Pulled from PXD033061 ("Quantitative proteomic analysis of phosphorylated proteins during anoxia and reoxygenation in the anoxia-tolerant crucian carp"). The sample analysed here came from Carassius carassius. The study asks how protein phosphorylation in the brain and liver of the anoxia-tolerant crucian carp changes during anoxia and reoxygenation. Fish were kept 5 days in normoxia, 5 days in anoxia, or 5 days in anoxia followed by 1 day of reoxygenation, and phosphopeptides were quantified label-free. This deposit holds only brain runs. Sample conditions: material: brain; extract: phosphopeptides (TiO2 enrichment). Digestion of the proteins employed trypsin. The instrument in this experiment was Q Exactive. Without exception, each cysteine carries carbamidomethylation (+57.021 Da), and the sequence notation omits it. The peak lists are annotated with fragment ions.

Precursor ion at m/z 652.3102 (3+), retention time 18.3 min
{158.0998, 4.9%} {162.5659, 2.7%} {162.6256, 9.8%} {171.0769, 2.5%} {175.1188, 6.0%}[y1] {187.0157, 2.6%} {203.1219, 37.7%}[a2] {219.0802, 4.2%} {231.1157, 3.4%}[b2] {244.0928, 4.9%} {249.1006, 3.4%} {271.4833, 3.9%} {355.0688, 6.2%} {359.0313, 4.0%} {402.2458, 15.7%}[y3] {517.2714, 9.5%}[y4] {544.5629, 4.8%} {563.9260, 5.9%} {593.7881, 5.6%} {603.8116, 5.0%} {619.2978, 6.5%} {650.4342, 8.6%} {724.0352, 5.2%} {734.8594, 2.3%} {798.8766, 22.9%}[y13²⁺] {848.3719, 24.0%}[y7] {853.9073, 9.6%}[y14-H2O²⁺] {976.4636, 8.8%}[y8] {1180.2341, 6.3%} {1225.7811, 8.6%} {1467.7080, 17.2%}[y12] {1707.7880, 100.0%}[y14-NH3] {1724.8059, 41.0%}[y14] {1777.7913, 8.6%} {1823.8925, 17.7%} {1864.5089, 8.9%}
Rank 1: MVQEAEKYKSEDDVQR (confidence 99%)
Elemental formula: C81H131N23O31S
Explained intensity: 67%
Bonds covered: 8 of 15
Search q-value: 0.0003
Neutral mass: 1953.909 Da
Residues the ladder does not order: M1-V2, A5-Y8, S10-D12, V14-Q15